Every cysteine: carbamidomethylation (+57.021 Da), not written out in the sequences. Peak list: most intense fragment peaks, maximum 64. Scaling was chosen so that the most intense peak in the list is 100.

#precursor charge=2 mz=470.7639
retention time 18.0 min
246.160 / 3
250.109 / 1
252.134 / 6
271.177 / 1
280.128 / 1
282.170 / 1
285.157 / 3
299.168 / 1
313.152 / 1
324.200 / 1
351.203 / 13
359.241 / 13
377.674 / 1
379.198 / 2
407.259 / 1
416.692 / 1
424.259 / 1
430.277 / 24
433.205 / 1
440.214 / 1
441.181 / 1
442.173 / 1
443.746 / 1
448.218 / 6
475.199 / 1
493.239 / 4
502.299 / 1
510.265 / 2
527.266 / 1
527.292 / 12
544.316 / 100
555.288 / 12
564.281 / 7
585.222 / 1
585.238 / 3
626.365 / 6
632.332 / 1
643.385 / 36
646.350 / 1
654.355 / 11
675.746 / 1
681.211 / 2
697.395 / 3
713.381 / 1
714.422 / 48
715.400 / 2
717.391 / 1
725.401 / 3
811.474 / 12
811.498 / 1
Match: EPAVNAIAR
Estimated confidence: almost certain, 99%
Modified residues: none
Molecular formula: C40H69N13O13
Monoisotopic mass: 939.5138 Da
Mass error: -0.6 ppm
Backbone bonds with an ion: 7 of 8
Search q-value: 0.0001
Protein's organism: Caulobacter vibrioides
Measured neutral mass: 939.513 Da
Order not shown by the fragments: A8-R9
Fragment matches: 544.32 [y5] | 714.42 [y7] | 643.39 [y6] | 430.28 [y4] | 359.24 [y3] | 527.29 [y5-NH3] | 811.47 [y8] | 564.28 [b6-H2O] | 626.37 [y6-NH3] | 493.24 [b5-H2O] | 246.16 [y2] | 697.40 [y7-NH3] | 379.20 [b4-H2O] | 280.13 [b3-H2O] | 299.17 [internal NAI]

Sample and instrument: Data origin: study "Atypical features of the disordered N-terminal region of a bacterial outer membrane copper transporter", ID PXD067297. The material is from Caulobacter vibrioides NA1000. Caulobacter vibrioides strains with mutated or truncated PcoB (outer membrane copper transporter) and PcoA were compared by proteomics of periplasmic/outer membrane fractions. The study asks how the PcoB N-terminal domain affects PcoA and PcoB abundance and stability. Sample details: strain: NA1000; medium: PYE. Digestion of the proteins employed trypsin. MS used: timsTOF Pro.